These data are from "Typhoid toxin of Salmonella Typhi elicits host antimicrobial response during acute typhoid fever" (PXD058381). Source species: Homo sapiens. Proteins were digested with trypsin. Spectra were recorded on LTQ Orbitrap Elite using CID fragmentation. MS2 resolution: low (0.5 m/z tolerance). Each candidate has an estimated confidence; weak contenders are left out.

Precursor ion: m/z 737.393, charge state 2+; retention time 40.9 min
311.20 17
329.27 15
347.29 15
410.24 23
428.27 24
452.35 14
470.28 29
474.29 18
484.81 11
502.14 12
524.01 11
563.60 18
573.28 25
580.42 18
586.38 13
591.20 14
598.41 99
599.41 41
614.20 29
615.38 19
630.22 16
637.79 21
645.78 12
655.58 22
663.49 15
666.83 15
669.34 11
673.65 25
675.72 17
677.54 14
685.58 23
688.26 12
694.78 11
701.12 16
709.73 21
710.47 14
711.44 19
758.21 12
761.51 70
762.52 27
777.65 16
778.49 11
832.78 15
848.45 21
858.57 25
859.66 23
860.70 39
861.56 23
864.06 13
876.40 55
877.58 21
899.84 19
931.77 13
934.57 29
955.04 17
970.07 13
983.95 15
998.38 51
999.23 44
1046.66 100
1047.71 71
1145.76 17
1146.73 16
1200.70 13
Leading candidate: [+27.9949]-GDKVWVYPPEKK [0.80]
Measured neutral mass: 1472.771 Da
Assigned peaks:
311.20 17 b3-H2O
329.27 15 b3
347.29 15 none
410.24 23 b4-H2O
428.27 24 b4
452.35 14 none
470.28 29 none
474.29 18 none
484.81 11 none
502.14 12 none
524.01 11 y8++
563.60 18 none
573.28 25 none
580.42 18 y5-H2O
586.38 13 a5
591.20 14 none
598.41 99 y5
599.41 41 y5 M+1
614.20 29 b5
615.38 19 none
630.22 16 none
637.79 21 none
645.78 12 none
655.58 22 none
663.49 15 none
666.83 15 none
669.34 11 none
673.65 25 none
675.72 17 none
677.54 14 none
685.58 23 none
688.26 12 none
694.78 11 none
701.12 16 none
709.73 21 none
710.47 14 none
711.44 19 none
758.21 12 none
761.51 70 y6
762.52 27 y6 M+1
777.65 16 none
778.49 11 none
832.78 15 none
848.45 21 none
858.57 25 none
859.66 23 none
860.70 39 y7
861.56 23 y7 M+1
864.06 13 none
876.40 55 b7
877.58 21 b7 M+1
899.84 19 none
931.77 13 none
934.57 29 none
955.04 17 none
970.07 13 none
983.95 15 none
998.38 51 none
999.23 44 none
1046.66 100 y8
1047.71 71 y8 M+1
1145.76 17 y9
1146.73 16 none
1200.70 13 none